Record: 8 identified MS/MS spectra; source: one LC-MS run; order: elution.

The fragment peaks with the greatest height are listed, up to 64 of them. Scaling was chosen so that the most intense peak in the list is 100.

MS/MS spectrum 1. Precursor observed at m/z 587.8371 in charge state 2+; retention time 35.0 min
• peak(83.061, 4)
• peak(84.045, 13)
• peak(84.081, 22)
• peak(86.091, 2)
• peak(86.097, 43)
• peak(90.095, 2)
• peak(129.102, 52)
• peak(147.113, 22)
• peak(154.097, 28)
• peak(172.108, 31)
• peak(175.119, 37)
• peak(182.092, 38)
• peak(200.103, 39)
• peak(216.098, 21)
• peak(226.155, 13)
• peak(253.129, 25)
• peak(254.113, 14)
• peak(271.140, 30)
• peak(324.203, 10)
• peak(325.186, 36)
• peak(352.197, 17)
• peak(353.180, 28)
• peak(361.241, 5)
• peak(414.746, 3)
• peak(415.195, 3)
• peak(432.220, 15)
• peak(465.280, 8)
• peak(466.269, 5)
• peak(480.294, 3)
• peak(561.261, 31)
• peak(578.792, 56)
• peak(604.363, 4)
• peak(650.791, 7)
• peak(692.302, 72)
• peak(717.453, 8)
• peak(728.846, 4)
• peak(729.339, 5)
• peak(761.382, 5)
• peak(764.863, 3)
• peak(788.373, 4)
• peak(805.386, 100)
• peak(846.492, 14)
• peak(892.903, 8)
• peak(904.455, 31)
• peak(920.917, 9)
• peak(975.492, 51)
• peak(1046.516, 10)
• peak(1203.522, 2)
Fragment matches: 129.102: y1-H2O; 86.097: imm L/I; 147.113: y1; 84.081: imm K-NH3; 216.098: b3; 846.492: y7; 84.045: imm E-H2O; 717.453: y6; 361.241: y3; 604.363: y5; 480.294: y8^2+; 414.746: y7-H2O^2+
Peptide candidates:
#1 AGSLELDKTIK (good, 90%)
Mass error: -0.7 ppm
Taxon: Mus musculus

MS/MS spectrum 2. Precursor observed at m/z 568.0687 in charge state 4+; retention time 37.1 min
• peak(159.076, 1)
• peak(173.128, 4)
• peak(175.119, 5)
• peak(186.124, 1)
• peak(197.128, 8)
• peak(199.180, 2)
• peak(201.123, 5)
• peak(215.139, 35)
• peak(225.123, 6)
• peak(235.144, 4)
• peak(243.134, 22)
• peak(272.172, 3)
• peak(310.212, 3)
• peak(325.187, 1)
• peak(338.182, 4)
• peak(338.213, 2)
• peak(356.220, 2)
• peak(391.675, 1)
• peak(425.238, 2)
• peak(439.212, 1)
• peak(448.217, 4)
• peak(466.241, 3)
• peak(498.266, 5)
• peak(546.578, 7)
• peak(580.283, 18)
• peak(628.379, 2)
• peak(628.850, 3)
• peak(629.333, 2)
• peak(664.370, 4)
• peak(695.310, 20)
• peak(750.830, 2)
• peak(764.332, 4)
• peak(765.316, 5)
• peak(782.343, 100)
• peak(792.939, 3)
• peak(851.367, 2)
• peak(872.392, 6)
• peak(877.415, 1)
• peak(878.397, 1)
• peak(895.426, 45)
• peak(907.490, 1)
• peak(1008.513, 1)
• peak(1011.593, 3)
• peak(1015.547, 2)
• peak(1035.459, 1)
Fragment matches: 664.370: y14^2+; 628.850: y13^2+; 792.939: y17^2+; 1011.593: y10; 628.379: y6; 325.187: b4-H2O; 907.490: y19^2+
Peptide candidates:
#1 AASLLTQSGLASSAPAKSPGAQKK (good, 90%)
Mass error: +0.9 ppm
Taxon: Mus musculus

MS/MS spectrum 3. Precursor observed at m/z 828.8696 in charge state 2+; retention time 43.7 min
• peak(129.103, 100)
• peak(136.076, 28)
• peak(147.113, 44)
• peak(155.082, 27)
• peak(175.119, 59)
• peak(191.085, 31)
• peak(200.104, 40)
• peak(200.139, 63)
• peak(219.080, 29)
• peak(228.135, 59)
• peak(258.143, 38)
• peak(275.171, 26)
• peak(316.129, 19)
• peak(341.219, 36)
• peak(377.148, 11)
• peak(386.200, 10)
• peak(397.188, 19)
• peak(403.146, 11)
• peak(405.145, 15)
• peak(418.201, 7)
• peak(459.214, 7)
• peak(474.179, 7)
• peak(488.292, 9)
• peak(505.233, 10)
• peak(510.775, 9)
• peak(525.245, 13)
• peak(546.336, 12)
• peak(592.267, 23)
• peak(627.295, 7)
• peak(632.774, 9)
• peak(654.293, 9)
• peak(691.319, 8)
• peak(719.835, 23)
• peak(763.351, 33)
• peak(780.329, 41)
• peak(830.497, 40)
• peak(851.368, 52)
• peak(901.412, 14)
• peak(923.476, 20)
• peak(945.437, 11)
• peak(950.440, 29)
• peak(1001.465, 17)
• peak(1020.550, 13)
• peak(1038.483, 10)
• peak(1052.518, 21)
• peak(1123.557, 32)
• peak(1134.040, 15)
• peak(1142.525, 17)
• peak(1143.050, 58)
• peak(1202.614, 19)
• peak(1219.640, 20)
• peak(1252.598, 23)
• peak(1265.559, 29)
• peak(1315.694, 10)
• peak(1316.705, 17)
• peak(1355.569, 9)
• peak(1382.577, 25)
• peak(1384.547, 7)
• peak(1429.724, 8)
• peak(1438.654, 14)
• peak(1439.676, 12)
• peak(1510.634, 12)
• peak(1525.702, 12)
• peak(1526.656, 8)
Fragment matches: 129.103: y1-H2O; 147.113: y1; 258.143: y2-NH3; 763.351: y13^2+; 1123.557: y9; 191.085: a2; 219.080: b2; 275.171: y2; 1382.577: b12; 1252.598: y10; 719.835: y12^2+; 1052.518: y8; 923.476: y7; 405.145: b4; 1438.654: y12; 1510.634: b13; 1525.702: y13; 377.148: a4; 403.146: internal SGEE; 386.200: y3-H2O; 654.293: y5; 691.319: y11^2+
Peptide candidates:
#1 MSGEEAEIRFCEQK (firm, 99%)
Mass error: -2.2 ppm
Taxon: Mus musculus

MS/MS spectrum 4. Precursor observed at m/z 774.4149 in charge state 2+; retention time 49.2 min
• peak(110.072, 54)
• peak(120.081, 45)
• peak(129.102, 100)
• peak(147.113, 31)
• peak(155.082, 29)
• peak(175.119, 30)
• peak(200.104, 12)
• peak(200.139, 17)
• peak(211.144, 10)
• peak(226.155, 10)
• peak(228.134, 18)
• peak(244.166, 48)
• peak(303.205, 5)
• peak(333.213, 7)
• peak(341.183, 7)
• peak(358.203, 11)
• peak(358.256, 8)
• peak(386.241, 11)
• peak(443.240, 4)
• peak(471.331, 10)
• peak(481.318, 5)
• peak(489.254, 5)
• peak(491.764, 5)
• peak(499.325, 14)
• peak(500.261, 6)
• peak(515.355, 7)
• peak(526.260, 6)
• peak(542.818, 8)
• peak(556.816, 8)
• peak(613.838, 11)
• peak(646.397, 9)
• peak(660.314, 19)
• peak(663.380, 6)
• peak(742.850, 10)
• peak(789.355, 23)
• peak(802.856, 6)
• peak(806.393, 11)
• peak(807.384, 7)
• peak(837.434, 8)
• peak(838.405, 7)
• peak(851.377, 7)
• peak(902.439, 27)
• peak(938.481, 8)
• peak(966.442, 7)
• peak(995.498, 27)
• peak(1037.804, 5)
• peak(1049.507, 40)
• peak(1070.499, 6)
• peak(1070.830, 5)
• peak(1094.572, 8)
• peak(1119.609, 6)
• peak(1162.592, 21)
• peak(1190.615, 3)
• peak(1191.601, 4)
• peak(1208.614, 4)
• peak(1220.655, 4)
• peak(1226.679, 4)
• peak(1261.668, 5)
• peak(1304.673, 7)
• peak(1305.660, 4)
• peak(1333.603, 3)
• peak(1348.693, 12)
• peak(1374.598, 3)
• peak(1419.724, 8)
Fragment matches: 129.102: y1-H2O; 244.166: y2; 120.081: imm F; 1049.507: y9; 147.113: y1; 902.439: y8; 789.355: y7; 1162.592: y10; 660.314: y6; 200.139: b2; 499.325: b5; 1348.693: y12; 386.241: b4; 471.331: a5; 226.155: y2-H2O; 646.397: b6; 1419.724: y13; 1304.673: b12; 341.183: y3-NH3; 489.254: y4; 1261.668: y11; 481.318: b5-H2O; 1190.615: b11
Peptide candidates:
#1 KASVLFIEGNMNPK (firm, 99%)
Mass error: -1.6 ppm
Taxon: Mus musculus

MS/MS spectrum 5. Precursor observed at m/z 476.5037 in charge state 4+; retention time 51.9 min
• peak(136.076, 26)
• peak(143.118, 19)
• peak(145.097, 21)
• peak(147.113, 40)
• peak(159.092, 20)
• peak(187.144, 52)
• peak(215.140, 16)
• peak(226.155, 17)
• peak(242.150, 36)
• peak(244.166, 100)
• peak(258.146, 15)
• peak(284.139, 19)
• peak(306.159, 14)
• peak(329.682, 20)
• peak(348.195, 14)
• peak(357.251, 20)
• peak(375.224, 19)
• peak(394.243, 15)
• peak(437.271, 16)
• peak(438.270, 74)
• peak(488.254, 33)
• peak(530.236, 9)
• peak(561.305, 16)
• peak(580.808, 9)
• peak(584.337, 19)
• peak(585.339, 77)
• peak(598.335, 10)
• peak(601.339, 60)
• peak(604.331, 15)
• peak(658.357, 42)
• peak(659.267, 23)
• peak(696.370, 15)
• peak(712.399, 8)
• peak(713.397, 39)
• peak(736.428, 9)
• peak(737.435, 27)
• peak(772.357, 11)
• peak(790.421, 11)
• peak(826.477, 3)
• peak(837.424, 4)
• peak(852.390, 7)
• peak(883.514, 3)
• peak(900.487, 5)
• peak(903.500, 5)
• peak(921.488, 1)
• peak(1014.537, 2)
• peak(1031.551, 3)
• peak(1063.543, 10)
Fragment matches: 147.113: y1; 159.092: imm W; 604.331: y5; 258.146: b2; 790.421: y6; 580.808: y9^2+; 903.500: y7; 1031.551: y8; 1014.537: y8-NH3
Peptide candidates:
#1 KEAVSDLEQLWKQNSK (good, 90%)
Mass error: +0.5 ppm
Taxon: Mus musculus
Likely interfering peptide: TAGHYELPWVEK [z=3] - 375.224: y3; 530.236: b5; 561.305: y4; 658.357: y5; 900.487: y7; 1063.543: y8

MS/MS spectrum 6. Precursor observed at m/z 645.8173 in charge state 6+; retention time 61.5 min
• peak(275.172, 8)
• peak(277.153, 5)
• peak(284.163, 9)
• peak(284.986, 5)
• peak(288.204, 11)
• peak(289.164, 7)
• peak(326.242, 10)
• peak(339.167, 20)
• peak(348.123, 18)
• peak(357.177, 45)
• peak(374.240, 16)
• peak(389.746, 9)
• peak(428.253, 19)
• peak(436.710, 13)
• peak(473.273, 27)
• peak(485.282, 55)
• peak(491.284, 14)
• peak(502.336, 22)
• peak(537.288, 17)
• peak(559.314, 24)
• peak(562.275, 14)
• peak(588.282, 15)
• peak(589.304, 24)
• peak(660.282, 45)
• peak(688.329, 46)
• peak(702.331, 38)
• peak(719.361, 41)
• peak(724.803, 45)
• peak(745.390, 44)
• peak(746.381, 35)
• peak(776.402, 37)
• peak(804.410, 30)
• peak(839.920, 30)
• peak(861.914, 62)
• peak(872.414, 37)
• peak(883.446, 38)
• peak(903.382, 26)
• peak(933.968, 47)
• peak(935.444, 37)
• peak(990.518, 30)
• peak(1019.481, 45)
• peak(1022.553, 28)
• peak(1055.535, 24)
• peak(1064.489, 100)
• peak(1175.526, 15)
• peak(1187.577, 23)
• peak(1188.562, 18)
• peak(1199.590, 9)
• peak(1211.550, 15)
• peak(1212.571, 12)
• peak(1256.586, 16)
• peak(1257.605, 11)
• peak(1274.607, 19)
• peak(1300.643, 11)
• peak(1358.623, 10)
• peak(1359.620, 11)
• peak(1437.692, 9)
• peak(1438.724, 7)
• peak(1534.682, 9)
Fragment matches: 933.968: y17^2+; 688.329: b12^2+; 357.177: b3; 719.361: y13^2+; 883.446: y16^2+; 872.414: b16-H2O^2+; 990.518: y18^2+; 839.920: y15^2+; 473.273: y4-H2O; 589.304: y16^3+; 339.167: b3-H2O; 348.123: internal SME; 1211.550: b11-NH3; 491.284: y4; 1359.620: b12-NH3 M+1; 1300.643: y12; 1358.623: b12-NH3; 284.163: internal VPS; 1437.692: y13; 1199.590: y11
Peptide candidates:
#1 QEVPSTTDRVDFPASMEITSLQHTLDSQAGHSKEK (good, 90%)
Mass error: +1.6 ppm
Taxon: Mus musculus

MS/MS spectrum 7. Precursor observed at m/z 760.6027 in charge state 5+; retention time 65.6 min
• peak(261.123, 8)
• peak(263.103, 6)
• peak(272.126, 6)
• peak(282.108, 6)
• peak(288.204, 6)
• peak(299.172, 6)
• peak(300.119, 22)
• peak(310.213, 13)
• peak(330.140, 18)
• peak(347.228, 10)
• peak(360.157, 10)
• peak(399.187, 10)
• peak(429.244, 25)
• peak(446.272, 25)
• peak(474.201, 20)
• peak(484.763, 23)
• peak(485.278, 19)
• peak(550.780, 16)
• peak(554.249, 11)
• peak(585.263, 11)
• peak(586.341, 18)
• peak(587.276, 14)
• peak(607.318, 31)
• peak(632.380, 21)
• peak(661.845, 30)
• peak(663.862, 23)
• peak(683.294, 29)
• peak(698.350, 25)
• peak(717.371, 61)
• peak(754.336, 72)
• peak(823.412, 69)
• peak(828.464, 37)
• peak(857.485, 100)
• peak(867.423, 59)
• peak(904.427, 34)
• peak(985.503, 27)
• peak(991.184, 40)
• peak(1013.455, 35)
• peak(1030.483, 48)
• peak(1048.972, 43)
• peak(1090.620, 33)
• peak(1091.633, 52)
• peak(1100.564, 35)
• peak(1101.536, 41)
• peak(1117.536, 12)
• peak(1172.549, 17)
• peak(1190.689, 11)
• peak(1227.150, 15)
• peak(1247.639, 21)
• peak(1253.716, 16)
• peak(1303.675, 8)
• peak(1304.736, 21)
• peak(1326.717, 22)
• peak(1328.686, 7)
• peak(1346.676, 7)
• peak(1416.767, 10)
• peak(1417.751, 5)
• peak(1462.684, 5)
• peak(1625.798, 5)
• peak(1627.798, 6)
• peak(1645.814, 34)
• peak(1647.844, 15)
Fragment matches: 857.485: y8; 823.412: y15^2+; 991.184: y28^3+; 828.464: b7; 1100.564: y10; 1645.814: y15; 446.272: y4; 698.350: b6-NH3; 429.244: y8^2+; 484.763: y9-NH3^2+; 300.119: internal PSD; 632.380: y6; 1247.639: y11; 474.201: internal DMLN; 550.780: y10^2+; 1227.150: b23^2+; 1647.844: y31-NH3^2+; 310.213: internal PVL; 360.157: internal DML; 399.187: internal PSDV; 1328.686: y12-H2O; 282.108: internal PSD-H2O; 272.126: internal PSS; 1627.798: b30^2+
Peptide candidates:
#1 IKDMLNIPSSASHSLHPVLLPSDVFDQPQSVGNKK (good, 90%)
Mass error: -0.1 ppm
Taxon: Mus musculus

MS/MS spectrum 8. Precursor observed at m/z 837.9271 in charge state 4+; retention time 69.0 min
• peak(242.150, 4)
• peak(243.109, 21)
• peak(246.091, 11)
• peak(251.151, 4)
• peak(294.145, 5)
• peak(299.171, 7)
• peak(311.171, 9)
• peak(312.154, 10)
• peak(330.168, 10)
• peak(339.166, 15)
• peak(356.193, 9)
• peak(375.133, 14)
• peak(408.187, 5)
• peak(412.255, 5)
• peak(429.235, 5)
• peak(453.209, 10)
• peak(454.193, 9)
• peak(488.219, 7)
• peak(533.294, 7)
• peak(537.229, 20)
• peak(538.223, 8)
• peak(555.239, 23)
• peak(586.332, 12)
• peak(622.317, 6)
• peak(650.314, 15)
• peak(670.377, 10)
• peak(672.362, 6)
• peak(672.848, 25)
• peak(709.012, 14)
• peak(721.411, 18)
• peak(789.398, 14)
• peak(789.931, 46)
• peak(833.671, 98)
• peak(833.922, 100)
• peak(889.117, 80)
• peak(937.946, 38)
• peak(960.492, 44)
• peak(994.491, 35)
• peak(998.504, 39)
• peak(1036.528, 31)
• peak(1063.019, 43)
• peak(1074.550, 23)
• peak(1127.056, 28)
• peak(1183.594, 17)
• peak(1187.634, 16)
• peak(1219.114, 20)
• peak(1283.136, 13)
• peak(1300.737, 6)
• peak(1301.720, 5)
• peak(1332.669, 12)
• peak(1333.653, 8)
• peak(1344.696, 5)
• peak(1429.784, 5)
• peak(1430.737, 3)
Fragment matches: 833.922: precursor-NH3^4+ M+1; 833.671: precursor-NH3^4+; 1063.019: y17^2+; 998.504: y25^3+; 937.946: y15^2+; 994.491: y16^2+; 1127.056: y18^2+; 672.848: y10^2+; 555.239: b5-NH3; 243.109: b2; 1219.114: y20^2+; 1183.594: y19^2+; 339.166: b3-NH3; 789.398: y19^3+; 709.012: y17^3+; 1283.136: y21^2+; 1332.669: y22^2+; 312.154: internal LDT-H2O; 453.209: b4-H2O; 330.168: internal LDT; 454.193: b4-NH3; 356.193: b3; 299.171: internal VQA; 672.362: b12-H2O^2+; 1344.696: y10; 429.235: internal DTIV; 412.255: internal IVQA; 242.150: internal IQ; 251.151: internal HI; 1430.737: y24-H2O^2+
Peptide candidates:
#1 QNLDTIVQAIQHIEGTQDKQELEEEQRR (good, 90%)
Mass error: +2.6 ppm
Taxon: Mus musculus

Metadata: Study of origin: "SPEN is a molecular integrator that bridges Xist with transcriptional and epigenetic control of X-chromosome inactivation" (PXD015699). Sampled organism(s): Mus musculus. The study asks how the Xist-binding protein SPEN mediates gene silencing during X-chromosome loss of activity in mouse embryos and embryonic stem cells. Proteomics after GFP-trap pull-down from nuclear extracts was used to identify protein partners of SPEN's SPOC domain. Sample conditions: material: nuclear extract; extract: GFP-trap immunoprecipitate. The digestion used trypsin. Instrument and fragmentation method: Q Exactive HF-X, HCD.